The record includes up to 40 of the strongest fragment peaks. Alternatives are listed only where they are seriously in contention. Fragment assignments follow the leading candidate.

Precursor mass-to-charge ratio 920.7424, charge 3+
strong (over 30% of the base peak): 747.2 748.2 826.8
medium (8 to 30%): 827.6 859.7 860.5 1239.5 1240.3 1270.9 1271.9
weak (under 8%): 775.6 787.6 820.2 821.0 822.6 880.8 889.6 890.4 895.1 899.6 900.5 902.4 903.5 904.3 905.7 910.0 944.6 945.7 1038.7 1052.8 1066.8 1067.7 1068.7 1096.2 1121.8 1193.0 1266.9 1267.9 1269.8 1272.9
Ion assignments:
- y23²⁺, 1239.5
- y23³⁺, 826.8
- y24³⁺, 859.7
Top hit: LAVPEM(+15.99)ESGAPDSMHATDATVDDTQR (prob. 55%)
Observed mass: 2759.205 Da

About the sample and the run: The sample was sourced from Selaginella moellendorffii. Sample conditions: run type: fraction series; material: green tissue; extract: native protein extract, size exclusion chromatography; fraction: SEC fraction 06. Cleaved with trypsin. Instrument | Orbitrap Fusion Lumos. Fragment m/z values are accurate only to about 0.5.